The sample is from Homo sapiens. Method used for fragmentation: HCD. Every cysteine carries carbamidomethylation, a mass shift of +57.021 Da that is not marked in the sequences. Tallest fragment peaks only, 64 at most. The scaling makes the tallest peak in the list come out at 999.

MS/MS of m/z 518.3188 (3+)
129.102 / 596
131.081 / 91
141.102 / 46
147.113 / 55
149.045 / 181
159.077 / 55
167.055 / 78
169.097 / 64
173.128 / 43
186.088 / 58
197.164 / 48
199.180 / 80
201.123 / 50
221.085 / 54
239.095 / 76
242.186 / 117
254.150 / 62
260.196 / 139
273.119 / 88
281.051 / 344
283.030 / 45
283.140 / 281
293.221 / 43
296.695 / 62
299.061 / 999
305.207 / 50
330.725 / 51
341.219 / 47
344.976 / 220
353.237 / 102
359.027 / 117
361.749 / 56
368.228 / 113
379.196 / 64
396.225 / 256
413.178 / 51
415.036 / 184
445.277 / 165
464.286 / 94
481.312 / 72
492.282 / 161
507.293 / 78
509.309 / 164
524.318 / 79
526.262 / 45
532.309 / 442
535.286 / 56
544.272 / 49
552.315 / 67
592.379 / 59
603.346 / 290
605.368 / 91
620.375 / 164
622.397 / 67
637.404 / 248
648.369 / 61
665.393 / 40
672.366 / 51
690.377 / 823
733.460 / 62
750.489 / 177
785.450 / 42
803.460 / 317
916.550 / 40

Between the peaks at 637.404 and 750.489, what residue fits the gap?
It works out to 113.085, which fits leucine or isoleucine (L/I) (residue mass 113.084).

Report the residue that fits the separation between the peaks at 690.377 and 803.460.
Difference 113.083, in line with leucine or isoleucine (L/I) (residue mass 113.084).

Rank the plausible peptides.
- LKPANLLISASGQLK (confidence 0.99)

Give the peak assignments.
* 129.10 = y1-H2O
* 147.11 = y1
* 242.19 = b2
* 254.15 = b5-NH3^2
* 260.20 = y2
* 273.12 = internal SGQ
* 283.14 = internal PAN
* 341.22 = internal NLL
* 396.23 = internal PANL
* 445.28 = y4
* 507.29 = b5-NH3
* 509.31 = internal PANLL
* 524.32 = b5
* 532.31 = y5
* 603.35 = y6
* 620.38 = b6-NH3
* 622.40 = internal PANLLI
* 637.40 = b6
* 672.37 = y7-H2O
* 690.38 = y7
* 733.46 = b7-NH3
* 750.49 = b7
* 785.45 = y8-H2O
* 803.46 = y8
* 916.55 = y9